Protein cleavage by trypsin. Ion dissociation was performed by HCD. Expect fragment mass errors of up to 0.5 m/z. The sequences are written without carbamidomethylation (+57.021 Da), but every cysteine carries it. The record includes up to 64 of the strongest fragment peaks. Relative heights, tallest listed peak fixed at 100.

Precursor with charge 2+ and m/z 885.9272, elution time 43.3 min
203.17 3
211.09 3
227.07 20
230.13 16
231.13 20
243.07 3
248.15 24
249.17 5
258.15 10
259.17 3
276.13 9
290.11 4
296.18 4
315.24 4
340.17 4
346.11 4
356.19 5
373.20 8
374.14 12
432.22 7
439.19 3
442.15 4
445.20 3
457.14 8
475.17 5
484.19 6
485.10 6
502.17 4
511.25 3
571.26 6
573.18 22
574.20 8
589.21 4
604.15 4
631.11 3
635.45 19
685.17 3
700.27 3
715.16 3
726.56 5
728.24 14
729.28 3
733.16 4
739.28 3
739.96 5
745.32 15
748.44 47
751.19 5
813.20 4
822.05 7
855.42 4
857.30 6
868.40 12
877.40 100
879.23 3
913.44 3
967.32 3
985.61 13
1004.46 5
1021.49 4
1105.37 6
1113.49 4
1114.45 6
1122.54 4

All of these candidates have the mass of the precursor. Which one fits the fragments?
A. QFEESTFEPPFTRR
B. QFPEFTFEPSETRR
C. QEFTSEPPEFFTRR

Answer: B
The matched b and y ions number 4 for A, 12 for B and 5 for C.

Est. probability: 99%
Annotation: 748.44 = y12++; 248.15 = a2; 635.45 = y10++; 745.32 = y6; 728.24 = y6-NH3; 258.15 = b2-H2O; 276.13 = b2; 373.20 = b3; 432.22 = y3; 484.19 = b4-H2O; 857.30 = y7-NH3; 1004.46 = y8-NH3; 356.19 = b3-NH3; 1021.49 = y8; 502.17 = b4; 1122.54 = y9; 733.16 = b6-NH3; 729.28 = y6-NH3 13C